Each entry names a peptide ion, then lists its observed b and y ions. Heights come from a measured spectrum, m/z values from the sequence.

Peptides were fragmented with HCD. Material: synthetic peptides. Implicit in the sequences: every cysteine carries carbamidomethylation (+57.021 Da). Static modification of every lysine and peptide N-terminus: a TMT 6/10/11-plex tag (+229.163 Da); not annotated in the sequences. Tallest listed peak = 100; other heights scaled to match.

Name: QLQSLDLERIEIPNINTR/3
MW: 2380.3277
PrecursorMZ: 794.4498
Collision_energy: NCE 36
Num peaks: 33
175.119 42 y1
276.167 6 y2
357.698 2 y6^2+
358.229 25 b1
390.210 3 y3
471.313 15 b2
503.294 4 y4
599.371 14 b3
613.354 20 y10^2+
656.875 11 b9^2+
677.875 2 y11^2+
686.403 10 b4
713.417 3 b10^2+
714.389 46 y6
734.418 100 y12^2+
777.938 36 b11^2+
791.931 3 y13^2+
799.488 10 b5
827.473 24 y7
834.480 30 b12^2+
848.473 4 y14^2+
891.989 11 y15^2+
914.514 62 b6
940.028 30 b14^2+
956.018 11 y16^2+
956.516 33 y8
996.570 8 b15^2+
1012.560 26 y17^2+
1027.599 13 b7
1053.591 9 b16^2+
1069.600 23 y9
1104.115 16 b17^2+
1156.641 8 b8

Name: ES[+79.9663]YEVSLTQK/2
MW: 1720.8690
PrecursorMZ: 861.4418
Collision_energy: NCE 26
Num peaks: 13
359.213 99 b1
376.276 100 y1
504.334 40 y2
526.211 27 b2
605.382 58 y3
718.466 25 y4
805.498 85 y5
818.317 33 b4
904.567 43 y6
917.385 29 b5
1033.609 25 y7
1196.672 40 y8
1363.671 5 y9

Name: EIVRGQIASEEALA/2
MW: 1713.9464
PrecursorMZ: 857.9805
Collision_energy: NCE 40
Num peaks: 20
203.139 19 y2
359.213 35 b1
472.297 26 b2
513.319 14 b7^2+
548.837 17 b8^2+
571.365 26 b3
592.353 23 b9^2+
656.875 76 b10^2+
721.396 100 b11^2+
727.466 6 b4
756.915 21 b12^2+
784.488 7 b5
813.457 3 b13^2+
912.546 6 b6
1025.630 4 b7
1096.668 4 b8
1183.700 2 b9
1243.664 2 y12
1312.742 6 b10
1441.785 6 b11

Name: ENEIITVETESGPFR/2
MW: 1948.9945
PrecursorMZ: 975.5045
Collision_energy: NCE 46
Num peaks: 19
175.119 47 y1
322.187 3 y2
359.213 58 b1
419.240 10 y3
473.256 40 b2
476.262 15 y4
563.294 30 y5
602.298 100 b3
692.336 4 y6
715.382 40 b4
793.384 9 y7
828.466 14 b5
922.427 2 y8
929.514 6 b6
1021.495 2 y9
1028.583 1 b7
1122.543 3 y10
1157.625 1 b8
1235.627 1 y11

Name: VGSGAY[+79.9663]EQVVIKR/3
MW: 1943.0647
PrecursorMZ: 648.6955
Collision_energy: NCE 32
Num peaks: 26
175.119 84 y1
266.692 29 y2^2+
323.234 77 y3^2+
329.239 92 b1
372.768 66 y4^2+
386.260 29 b2
422.303 30 y5^2+
473.292 26 b3
486.332 88 y6^2+
530.314 10 b4
532.377 7 y2
550.853 7 y7^2+
645.461 15 y3
672.368 5 y8^2+
707.886 8 y9^2+
736.397 33 y10^2+
744.529 16 y4
779.913 23 y11^2+
808.424 100 y12^2+
843.598 4 y5
844.380 15 b6
885.484 67 b12^2+
973.423 27 b7
1101.482 19 b8
1200.550 14 b9
1299.618 7 b10

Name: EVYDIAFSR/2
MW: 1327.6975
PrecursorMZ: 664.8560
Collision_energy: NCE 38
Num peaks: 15
175.119 47 y1
262.151 10 y2
359.213 57 b1
409.219 6 y3
458.281 28 b2
480.257 10 y4
593.341 93 y5
621.345 11 b3
708.367 7 y6
736.371 100 b4
849.456 22 b5
871.431 10 y7
920.493 28 b6
970.499 15 y8
1067.561 3 b7

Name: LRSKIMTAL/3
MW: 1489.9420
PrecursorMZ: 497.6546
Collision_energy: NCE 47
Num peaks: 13
132.102 100 y1
203.139 41 y2
250.181 29 b2^2+
293.697 12 b3^2+
304.187 2 y3
343.254 41 b1
472.326 17 b4^2+
499.355 10 b2
528.868 15 b5^2+
574.855 5 y8^2+
586.387 54 b3
594.389 12 b6^2+
644.912 5 b7^2+